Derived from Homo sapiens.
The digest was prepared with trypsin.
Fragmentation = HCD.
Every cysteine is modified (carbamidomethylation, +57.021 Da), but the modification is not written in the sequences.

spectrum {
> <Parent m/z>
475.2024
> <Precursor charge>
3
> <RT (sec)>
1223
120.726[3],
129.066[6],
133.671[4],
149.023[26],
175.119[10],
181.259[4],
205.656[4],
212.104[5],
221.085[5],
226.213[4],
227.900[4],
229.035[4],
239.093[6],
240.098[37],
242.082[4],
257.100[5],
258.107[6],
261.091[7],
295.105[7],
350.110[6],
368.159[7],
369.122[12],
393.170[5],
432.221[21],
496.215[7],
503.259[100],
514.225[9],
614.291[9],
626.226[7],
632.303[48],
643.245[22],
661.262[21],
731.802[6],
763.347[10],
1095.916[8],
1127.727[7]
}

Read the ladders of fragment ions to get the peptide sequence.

Precursor neutral mass is 1422.585 Da (m/z 475.2024, charge state 3+).

y ladder from the C-terminus, baseline water + proton = 19.018:
y1 175.119: +156.101 = R
y3 432.221: +257.102 = possibly A + W, or C(+57.02) + P, or E + Q
y4 503.259: +71.038 = A
y5 632.303: +129.044 = E
y6 763.347: +131.044 = M
Step from the last y ion to MH+: 660.25 = a gap, not read here

We read the b series from the N-terminus, starting from a proton (1.007):
b2 258.107: +257.100 = possibly A + W, or C(+57.02) + P, or E + Q
b4 514.225: +256.118 = possibly Q + Q
b5 661.262: +147.037 = M(+15.99)

From these steps alone: <gap 257.100><gap 256.118>M(+15.99)MEA<gap 257.102>R.

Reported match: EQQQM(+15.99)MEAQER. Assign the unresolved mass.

Gap 257.100 -> EQ (257.101)
Gap 256.118 -> QQ (256.117)
Gap 257.102 -> QE (257.101)
Total: 1422.587 Da calculated, 1422.585 Da from the precursor.

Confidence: 99%
Assigned peaks: [(503.259, "y4"), (632.303, "y5"), (240.098, "b2-H2O"), (643.245, "b5-H2O"), (432.221, "y3"), (661.262, "b5"), (763.347, "y6"), (175.119, "y1"), (614.291, "y5-H2O"), (514.225, "b4"), (368.159, "b3-H2O"), (261.091, "int(ME)"), (496.215, "b4-H2O"), (258.107, "b2")]